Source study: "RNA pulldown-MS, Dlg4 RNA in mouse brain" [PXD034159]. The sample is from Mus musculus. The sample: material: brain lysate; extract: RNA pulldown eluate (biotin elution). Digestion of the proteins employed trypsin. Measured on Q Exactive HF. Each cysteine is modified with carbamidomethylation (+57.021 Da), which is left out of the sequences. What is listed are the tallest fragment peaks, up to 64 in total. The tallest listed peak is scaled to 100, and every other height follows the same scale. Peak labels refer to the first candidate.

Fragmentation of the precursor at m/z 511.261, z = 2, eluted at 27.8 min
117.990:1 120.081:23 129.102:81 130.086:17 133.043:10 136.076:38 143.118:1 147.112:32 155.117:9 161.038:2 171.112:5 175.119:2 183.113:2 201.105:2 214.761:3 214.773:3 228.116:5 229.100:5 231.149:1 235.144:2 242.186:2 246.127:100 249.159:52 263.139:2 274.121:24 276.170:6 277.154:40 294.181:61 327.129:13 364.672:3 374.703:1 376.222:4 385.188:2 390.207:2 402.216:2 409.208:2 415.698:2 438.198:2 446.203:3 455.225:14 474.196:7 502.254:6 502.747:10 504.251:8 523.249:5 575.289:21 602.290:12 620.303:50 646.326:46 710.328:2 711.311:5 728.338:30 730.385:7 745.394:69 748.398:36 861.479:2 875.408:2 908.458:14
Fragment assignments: 120.081 [imm. F], 129.102 [y1-H2O], 130.086 [y1-NH3], 133.043 [a1], 147.112 [y1], 242.186 [internal-IK], 246.127 [a2], 274.121 [b2], 276.170 [y2-H2O], 277.154 [y2-NH3], 294.181 [y2], 327.129 [internal-PND], 364.672 [b6 2+], 374.703 [y6 2+], 385.188 [b3-NH3], 402.216 [b3], 409.208 [y3], 455.225 [internal-KPND], 474.196 [internal-PNDF], 502.254 [p-H2O 2+], 502.747 [p-NH3 2+], 523.249 [y4], 602.290 [y5-H2O], 620.303 [y5], 710.328 [b6-H2O], 711.311 [b6-NH3], 728.338 [b6], 730.385 [y6-H2O], 748.398 [y6], 861.479 [y7], 875.408 [b7]
Rank 1: CIKPNDFK
Chance of being right: 0.99
Monoisotopic mass: 1020.5063 Da
Matched intensity: 66%
From protein: Unconventional myosin-Va (Myo5a, Q99104)
Likely interfering peptide: IYVAANSGAR, charge 2, m/z 511.27; its peaks: 175.119 [y1], 376.222 [b3], 390.207 [y4], 504.251 [y5], 575.289 [y6], 646.326 [y7], 745.394 [y8], 908.458 [y9]